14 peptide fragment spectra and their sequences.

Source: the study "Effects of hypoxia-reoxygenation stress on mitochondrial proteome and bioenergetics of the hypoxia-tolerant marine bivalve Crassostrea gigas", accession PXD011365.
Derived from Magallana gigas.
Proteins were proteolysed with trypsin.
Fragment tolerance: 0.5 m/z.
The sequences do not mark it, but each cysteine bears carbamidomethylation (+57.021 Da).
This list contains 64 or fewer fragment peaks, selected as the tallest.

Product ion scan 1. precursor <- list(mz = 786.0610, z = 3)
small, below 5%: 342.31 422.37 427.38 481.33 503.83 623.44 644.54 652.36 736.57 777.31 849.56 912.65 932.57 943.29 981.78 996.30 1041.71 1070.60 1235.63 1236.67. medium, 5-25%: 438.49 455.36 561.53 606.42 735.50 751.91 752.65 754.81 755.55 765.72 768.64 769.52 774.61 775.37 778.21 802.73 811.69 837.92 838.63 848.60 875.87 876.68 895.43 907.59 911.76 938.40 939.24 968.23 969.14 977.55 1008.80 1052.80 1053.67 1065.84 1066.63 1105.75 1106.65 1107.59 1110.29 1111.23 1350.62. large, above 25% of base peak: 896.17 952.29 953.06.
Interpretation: HDLDGNKLLDEEEIEALFQK, probability 99%
Interpreted peaks: y3 = 422.37; y5 = 606.42; y6 = 735.50; y7 = 848.60; y8 = 977.55; y10 = 1235.63; y11 = 1350.62; y17++ = 996.30; y18++ = 1052.80; y19++ = 1110.29; b4 = 481.33; b6 = 652.36; b10++ = 561.53; b14++ = 811.69; b16++ = 911.76; b17++ = 968.23; b18++ = 1041.71; b19++ = 1105.75; b14-H2O++ = 802.73; y6 13C = 736.57; y7 13C = 849.56; y10 13C = 1236.67

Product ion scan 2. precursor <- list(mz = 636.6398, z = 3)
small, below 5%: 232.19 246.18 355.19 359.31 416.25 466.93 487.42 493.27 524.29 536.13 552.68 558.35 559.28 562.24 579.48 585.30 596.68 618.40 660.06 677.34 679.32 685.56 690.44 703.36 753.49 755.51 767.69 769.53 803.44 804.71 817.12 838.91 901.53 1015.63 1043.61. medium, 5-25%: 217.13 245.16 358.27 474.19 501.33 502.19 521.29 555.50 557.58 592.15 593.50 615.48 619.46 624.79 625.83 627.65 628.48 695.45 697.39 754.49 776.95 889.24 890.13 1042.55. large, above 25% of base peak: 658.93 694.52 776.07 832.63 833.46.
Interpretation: MLLYASDINFHQAGDGR, probability 99%
Interpreted peaks: y2 = 232.19; y9++ = 501.33; y11++ = 615.48; y12++ = 658.93; y13++ = 694.52; y14++ = 776.07; y15++ = 832.63; y15+++ = 555.50; y16++ = 889.24; b2 = 245.16; b3 = 358.27; b4 = 521.29; b6 = 679.32; b15++ = 838.91; a2 = 217.13; b3 13C = 359.31

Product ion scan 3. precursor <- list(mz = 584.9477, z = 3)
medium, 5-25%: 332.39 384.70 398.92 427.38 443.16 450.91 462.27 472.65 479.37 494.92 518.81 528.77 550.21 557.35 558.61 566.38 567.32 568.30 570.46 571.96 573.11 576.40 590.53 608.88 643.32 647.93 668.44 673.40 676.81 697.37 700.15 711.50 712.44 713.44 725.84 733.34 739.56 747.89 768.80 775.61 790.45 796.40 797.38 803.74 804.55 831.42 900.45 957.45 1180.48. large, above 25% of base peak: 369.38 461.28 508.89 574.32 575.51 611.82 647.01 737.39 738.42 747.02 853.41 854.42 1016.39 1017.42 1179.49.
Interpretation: FLFECVGYYLEQGK, probability 99%
Interpreted peaks: y4 = 461.28; y5 = 574.32; y6 = 737.39; y6++ = 369.38; y7 = 900.45; y7++ = 450.91; y8 = 957.45; y8++ = 479.37; y9++ = 528.77; y10++ = 608.88; y11++ = 673.40; y12++ = 747.02; b5 = 697.37; b6 = 796.40; b7 = 853.41; b7++ = 427.38; b8 = 1016.39; b8++ = 508.89; b9 = 1179.49; b9++ = 590.53; b10++ = 647.01; b11++ = 711.50; b12++ = 775.61; y4 13C = 462.27; y5 13C = 575.51; y6 13C = 738.42; b6 13C = 797.38; b7 13C = 854.42; b8 13C = 1017.42; b9 13C = 1180.48

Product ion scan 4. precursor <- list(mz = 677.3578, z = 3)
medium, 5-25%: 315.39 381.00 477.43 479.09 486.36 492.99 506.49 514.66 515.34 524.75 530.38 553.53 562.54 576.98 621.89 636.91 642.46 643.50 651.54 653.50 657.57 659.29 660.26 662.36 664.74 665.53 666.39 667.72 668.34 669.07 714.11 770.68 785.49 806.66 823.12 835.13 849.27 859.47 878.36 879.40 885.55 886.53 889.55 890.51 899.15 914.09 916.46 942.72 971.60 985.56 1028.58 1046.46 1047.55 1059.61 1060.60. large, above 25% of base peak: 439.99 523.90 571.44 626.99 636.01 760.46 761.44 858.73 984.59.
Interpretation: ERVESLASVGLEPYNAPAK, probability 99%
Interpreted peaks: y3 = 315.39; y7 = 760.46; y7++ = 381.00; y8 = 889.55; y10 = 1059.61; y10++ = 530.38; y13++ = 659.29; b7 = 785.49; b9 = 971.60; b10 = 1028.58; b12++ = 636.01; b15++ = 823.12; b16++ = 858.73; b9-H2O++ = 477.43; b11-H2O++ = 562.54; b12-H2O++ = 626.99; y7 13C = 761.44; y8 13C = 890.51; y10 13C = 1060.60

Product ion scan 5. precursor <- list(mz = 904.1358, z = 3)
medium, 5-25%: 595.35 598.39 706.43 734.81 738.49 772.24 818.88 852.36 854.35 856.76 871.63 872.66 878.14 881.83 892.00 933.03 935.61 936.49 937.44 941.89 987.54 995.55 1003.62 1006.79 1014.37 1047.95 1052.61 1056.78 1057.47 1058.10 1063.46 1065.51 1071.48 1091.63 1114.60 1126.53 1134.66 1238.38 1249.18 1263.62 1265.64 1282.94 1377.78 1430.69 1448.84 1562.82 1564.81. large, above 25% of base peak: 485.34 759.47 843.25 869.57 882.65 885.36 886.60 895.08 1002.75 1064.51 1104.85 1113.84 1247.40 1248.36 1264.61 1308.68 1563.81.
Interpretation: GLQVVEHCCSITSLQLGETLPGIAK, probability 90%
Interpreted peaks: y5 = 485.34; y6 = 598.39; y9 = 885.36; y11 = 1126.53; b15++ = 856.76; b17++ = 941.89; b18++ = 1006.79; b19++ = 1057.47; b20++ = 1113.84; b23++ = 1247.40; b24++ = 1282.94; b17-H2O++ = 933.03

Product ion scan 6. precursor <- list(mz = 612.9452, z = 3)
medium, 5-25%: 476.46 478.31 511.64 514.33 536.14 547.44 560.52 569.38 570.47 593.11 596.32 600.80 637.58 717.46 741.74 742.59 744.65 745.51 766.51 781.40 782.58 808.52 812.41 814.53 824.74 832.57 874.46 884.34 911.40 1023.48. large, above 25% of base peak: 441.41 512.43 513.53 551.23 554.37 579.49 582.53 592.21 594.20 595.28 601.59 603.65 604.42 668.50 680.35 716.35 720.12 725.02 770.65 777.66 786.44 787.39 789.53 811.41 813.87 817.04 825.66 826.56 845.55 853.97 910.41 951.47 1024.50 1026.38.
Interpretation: GFGGDSSYLAAMNDYIR, probability 90%
Interpreted peaks: y5 = 680.35; y6 = 811.41; y15++ = 817.04; b9 = 884.34; b10++ = 478.31; b11 = 1026.38; b12++ = 579.49; b12-H2O++ = 570.47; b15-H2O++ = 766.51; y6 13C = 812.41

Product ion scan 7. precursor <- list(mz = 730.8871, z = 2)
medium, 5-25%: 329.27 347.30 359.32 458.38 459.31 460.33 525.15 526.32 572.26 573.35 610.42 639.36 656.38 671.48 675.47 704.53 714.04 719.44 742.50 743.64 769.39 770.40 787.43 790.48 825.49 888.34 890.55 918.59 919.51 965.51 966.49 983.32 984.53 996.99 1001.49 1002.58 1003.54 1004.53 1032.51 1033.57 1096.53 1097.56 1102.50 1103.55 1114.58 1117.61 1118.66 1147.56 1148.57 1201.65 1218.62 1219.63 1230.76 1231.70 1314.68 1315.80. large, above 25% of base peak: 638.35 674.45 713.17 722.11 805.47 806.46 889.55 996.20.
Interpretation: ELADNIMTLIEAK, probability 99%
Interpreted peaks: y3 = 347.30; y4 = 460.33; y5 = 573.35; y6 = 674.45; y7 = 805.47; y8 = 918.59; y9 = 1032.51; y10 = 1147.56; y11 = 1218.62; b6 = 656.38; b7 = 787.43; b8 = 888.34; b9 = 1001.49; b10 = 1114.58; b12 = 1314.68; y11-NH3 = 1201.65; b6-H2O = 638.35; b7-H2O = 769.39; b10-H2O = 1096.53; parent-H2O++ = 722.11; y6 13C = 675.47; y7 13C = 806.46; y8 13C = 919.51; y9 13C = 1033.57; y10 13C = 1148.57; y11 13C = 1219.63; b12 13C = 1315.80

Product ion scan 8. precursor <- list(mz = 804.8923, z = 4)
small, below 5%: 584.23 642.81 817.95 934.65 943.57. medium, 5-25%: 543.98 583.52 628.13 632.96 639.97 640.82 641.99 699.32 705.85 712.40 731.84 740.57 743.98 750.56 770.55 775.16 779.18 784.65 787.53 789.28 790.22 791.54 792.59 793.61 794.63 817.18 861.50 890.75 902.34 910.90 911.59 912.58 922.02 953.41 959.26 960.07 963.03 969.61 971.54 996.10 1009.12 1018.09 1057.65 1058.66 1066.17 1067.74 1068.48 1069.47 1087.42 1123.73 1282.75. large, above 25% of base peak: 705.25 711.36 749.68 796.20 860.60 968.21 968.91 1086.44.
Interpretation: ETQAHQIYDPVNTSGNFIAEWFHGVISR, probability 90%
Interpreted peaks: y14++ = 817.18; y15++ = 860.60; y16++ = 910.90; y17++ = 968.21; y19++ = 1066.17; y19+++ = 711.36; y20++ = 1123.73; b8 = 971.54; b9 = 1086.44; b9++ = 543.98; b11 = 1282.75; b11++ = 641.99; b9-H2O = 1068.48; b9-NH3 = 1069.47; y20+++ or b13++ = 749.68; b9 13C = 1087.42

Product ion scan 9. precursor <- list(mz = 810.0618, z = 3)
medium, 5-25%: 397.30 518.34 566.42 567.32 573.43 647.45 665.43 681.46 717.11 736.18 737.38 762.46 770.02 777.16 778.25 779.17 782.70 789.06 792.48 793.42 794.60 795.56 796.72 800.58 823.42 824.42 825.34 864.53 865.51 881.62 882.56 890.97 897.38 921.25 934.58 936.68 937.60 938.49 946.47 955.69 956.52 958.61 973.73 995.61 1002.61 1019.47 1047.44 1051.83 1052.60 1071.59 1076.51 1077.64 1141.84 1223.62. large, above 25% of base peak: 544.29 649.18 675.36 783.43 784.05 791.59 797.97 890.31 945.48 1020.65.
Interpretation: VEDFKDSVVNYLEQLMENQK, probability 99%
Interpreted peaks: y4 = 518.34; y5 = 649.18; y6 = 762.46; y7 = 890.31; b13++ = 770.02; b17++ = 1020.65; y8 or b9 = 1019.47

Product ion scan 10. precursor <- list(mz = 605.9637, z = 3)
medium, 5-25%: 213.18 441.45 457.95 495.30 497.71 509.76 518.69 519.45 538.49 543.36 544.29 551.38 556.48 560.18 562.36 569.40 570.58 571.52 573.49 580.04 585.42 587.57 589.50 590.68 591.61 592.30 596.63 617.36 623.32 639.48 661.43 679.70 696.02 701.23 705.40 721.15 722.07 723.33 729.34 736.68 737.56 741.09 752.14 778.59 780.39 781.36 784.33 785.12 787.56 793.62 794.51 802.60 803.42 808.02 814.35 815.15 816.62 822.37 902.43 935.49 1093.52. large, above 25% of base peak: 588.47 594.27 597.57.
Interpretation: VLTYTDELTGLDSTCK, probability 99%
Interpreted peaks: y4 = 495.30; y6 = 723.33; y7 = 780.39; y8++ = 441.45; y9++ = 497.71; y10++ = 562.36; y13++ = 752.14; y14++ = 802.60; b2 = 213.18; b7 = 822.37; b8 = 935.49; b9++ = 518.69; b10 = 1093.52; y5-H2O = 592.30; b9-H2O++ = 509.76; b10-H2O++ = 538.49; b13-H2O++ = 696.02; b12++ or y12-H2O++ = 661.43; y7 13C = 781.36

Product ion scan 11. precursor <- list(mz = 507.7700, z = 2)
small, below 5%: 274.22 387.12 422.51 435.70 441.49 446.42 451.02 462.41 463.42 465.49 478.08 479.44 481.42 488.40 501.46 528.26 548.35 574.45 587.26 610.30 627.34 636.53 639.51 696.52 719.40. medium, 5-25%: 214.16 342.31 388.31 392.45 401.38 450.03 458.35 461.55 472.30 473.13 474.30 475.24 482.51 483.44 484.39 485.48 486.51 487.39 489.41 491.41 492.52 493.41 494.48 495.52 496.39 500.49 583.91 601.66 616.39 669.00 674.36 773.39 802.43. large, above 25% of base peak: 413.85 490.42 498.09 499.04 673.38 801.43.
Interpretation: VNQGEVNVR, probability 99%
Interpreted peaks: y2 = 274.22; y3 = 388.31; y4 = 487.39; y5 = 616.39; y6 = 673.38; y7 = 801.43; y7++ = 401.38; y8++ = 458.35; b2 = 214.16; b3 = 342.31; b5 = 528.26; b6 = 627.34; y7-H2O++ = 392.45; b6-NH3 = 610.30; parent-H2O++ = 499.04; y4 13C = 488.40; y6 13C = 674.36; y7 13C = 802.43

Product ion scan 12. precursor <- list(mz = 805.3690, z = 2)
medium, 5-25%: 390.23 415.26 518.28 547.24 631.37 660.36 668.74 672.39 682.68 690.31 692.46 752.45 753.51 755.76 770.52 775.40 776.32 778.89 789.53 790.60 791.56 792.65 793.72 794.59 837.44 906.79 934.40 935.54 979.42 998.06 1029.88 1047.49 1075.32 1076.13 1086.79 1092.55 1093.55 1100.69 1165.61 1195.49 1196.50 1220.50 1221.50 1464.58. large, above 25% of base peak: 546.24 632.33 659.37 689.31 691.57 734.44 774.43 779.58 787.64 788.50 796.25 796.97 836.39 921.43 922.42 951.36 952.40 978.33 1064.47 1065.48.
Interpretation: DIWMLDFGNQNEK, probability 99%
Interpreted peaks: y3 = 390.23; y4 = 518.28; y5 = 632.33; y6 = 689.31; y7 = 836.39; y8 = 951.36; y9 = 1064.47; y10 = 1195.49; y11++ = 691.57; b3 = 415.26; b4 = 546.24; b5 = 659.37; b6 = 774.43; b7 = 921.43; b8 = 978.33; b9 = 1092.55; b10 = 1220.50; y8-NH3 = 934.40; y9-NH3 = 1047.49; a5 = 631.37; parent-H2O++ = 796.25; b4 13C = 547.24; b5 13C = 660.36; y6 13C = 690.31; b6 13C = 775.40; y7 13C = 837.44; b7 13C = 922.42; y8-NH3 13C = 935.54; y8 13C = 952.40; b8 13C = 979.42; y9 13C = 1065.48; y10 13C = 1196.50; b10 13C = 1221.50

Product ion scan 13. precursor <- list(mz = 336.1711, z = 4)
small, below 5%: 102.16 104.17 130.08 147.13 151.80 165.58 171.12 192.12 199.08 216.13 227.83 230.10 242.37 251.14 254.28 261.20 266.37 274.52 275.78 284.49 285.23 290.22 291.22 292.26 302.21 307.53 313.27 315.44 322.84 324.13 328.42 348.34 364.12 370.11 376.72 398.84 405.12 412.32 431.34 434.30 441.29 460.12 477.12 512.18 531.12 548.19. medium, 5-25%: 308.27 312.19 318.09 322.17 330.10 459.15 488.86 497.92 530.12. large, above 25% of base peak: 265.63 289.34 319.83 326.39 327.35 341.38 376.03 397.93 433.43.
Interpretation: ESMEALIHHFK, probability 99%
Interpreted peaks: y3 = 431.34; y5++ = 341.38; y6++ = 397.93; y7++ = 433.43; y7+++ = 289.34; y8++ = 497.92; y9+++ = 376.03; b4 = 477.12; b5 = 548.19; b2-H2O = 199.08; b3-H2O = 330.10; b4-H2O = 459.15; b5-H2O = 530.12; y6+++ or b5-H2O++ = 265.63; b4-H2O 13C = 460.12; b5-H2O 13C = 531.12

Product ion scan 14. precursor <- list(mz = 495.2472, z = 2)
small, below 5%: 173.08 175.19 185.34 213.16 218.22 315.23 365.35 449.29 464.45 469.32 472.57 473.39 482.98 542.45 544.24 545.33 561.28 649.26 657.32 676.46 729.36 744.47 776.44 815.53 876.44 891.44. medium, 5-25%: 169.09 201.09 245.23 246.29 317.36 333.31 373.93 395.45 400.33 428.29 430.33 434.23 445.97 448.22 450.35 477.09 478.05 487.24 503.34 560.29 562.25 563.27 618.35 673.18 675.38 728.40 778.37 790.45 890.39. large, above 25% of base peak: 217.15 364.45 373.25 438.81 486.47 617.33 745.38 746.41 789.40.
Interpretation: IMQGGGEAAR, probability 99%
Interpreted peaks: y1 = 175.19; y3 = 317.36; y5 = 503.34; y6 = 560.29; y7 = 617.33; y8 = 745.38; y9 = 876.44; y9++ = 438.81; b2 = 245.23; b3 = 373.25; b4 = 430.33; b6 = 544.24; b8 = 744.47; b9 = 815.53; y4-H2O = 428.29; y8-NH3 = 728.40; y8-H2O++ = 364.45; b5-H2O = 469.32; a2 = 217.15; parent-H2O++ = 486.47; y6 13C = 561.28; y7 13C = 618.35; y8-NH3 13C = 729.36; y8 13C = 746.41